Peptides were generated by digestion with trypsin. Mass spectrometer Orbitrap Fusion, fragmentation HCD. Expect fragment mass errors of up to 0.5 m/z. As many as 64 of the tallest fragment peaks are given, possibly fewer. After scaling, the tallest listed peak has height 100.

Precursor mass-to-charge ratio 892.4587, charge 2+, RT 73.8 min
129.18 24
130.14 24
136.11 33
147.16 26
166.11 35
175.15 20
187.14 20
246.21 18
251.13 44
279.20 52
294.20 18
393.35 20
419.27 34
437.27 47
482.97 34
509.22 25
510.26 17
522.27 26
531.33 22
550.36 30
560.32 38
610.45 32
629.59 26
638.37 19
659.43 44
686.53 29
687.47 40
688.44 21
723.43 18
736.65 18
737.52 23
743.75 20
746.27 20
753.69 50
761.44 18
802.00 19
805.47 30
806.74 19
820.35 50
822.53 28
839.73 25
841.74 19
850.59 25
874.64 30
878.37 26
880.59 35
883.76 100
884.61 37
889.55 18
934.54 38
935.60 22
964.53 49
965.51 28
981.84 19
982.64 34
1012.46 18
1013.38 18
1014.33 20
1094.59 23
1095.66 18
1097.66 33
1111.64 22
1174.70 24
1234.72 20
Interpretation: (fo)-HITGLHYNPITNTFK
Estimated confidence: probable
Modifications: formylation on the N-terminus
Chemical formula: C82H122N22O23
Monoisotopic mass: 1782.9053 Da
Error: -1.4 ppm
Intensity explained: 58%
Precursor neutral mass: 1782.903 Da
Matched peaks: y1-H2O (129.18) | imm Y (136.11) | y1 (147.16) | b1 (166.11) | a2 (251.13) | b2 (279.20) | y2 (294.20) | b4-H2O (419.27) | b4 (437.27) | b8++ (482.97) | y4 (509.22) | a5 or b9-H2O++ (522.27) | b9++ (531.33) | b5 (550.36) | y5 (610.45) | b11++ (638.37) | a6 (659.43) | b6 (687.47) | b6 isotope (688.44) | y6 (723.43) | y13++ (753.69) | y7 (820.35) | b7 (850.59) | prec-H2O++ (883.76) | y8 (934.54) | y8 isotope (935.60) | b8 (964.53) | b8 isotope (965.51) | y9 (1097.66) | b10 (1174.70) | y10 (1234.72)